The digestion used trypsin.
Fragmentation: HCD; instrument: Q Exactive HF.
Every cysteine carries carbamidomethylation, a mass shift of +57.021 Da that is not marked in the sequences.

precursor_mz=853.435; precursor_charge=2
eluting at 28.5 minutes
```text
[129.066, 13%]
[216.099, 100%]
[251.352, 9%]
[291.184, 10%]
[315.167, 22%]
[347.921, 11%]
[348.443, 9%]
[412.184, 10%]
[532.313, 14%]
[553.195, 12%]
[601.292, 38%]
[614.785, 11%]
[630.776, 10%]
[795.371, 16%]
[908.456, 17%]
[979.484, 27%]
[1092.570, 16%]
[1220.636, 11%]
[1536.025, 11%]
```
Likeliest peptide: TNVNGGAIALGHPVGASGN
Conf.: 90%
Alternatives: n/a
Modifications: none
Bonds covered: 8 of 18
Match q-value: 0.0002
Specificity: one end was not made by the enzyme
Explained peaks: internal GA at 129.066 | b2 at 216.099 | b3 at 315.167 | b4-NH3 at 412.184 | y7 at 601.292 | y9 at 795.371 | y10 at 908.456 | y11 at 979.484 | y12 at 1092.570 | y14 at 1220.636